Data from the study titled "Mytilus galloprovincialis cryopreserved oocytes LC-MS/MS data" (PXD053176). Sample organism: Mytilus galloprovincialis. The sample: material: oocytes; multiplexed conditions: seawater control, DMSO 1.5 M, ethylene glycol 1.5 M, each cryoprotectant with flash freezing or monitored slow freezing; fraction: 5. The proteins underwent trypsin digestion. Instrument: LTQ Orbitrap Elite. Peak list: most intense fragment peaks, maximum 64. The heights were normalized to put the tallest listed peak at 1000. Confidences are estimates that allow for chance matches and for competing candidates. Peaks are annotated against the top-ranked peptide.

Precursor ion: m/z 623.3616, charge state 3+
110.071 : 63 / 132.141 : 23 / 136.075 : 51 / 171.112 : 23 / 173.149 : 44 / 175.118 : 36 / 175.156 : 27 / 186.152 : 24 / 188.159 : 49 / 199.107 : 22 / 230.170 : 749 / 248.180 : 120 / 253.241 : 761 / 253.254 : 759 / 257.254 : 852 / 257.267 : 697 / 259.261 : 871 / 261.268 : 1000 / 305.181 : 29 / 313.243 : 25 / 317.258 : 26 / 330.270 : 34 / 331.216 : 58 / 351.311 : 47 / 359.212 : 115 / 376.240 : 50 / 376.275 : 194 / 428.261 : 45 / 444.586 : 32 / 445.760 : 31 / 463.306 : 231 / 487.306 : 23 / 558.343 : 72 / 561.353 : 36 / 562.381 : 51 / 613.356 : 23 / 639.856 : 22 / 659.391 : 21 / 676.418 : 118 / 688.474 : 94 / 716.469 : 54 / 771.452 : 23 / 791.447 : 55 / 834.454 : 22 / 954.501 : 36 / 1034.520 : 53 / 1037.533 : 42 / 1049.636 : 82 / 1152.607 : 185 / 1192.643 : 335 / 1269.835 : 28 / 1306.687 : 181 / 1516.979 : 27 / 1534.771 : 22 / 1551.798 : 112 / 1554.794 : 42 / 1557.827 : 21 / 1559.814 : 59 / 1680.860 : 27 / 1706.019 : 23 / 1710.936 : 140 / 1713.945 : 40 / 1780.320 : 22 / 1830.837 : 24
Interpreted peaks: {"376.275": "y1+ +K(tmt)", "463.306": "y2+ +S", "676.418": "y4+ +NV", "791.447": "y5+ +D", "954.501": "y6+ +Y", "1152.607": "y8+ +PT", "359.212": "b1+ +(tmt)-E", "716.469": "b2+ +K(tmt)", "659.391": "y4-NH3+", "331.216": "a1+", "688.474": "a2+", "136.075": "imm Y", "230.170": "tag ion"}
Call: (tmt)-EK(tmt)PTYDNVSK(tmt) 99%
Elemental formula: C75[13C]12H141N16[15N]3O25; Calculated monoisotopic mass: 1867.0660 Da; Precursor mass error: -1.6 ppm; Backbone bonds with an ion: 7 of 9; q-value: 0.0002; Source protein: Cytochrome P450, family 3, subfamily A (MGAL_10B069693, A0A8B6HSF8); Taxon: Mytilus galloprovincialis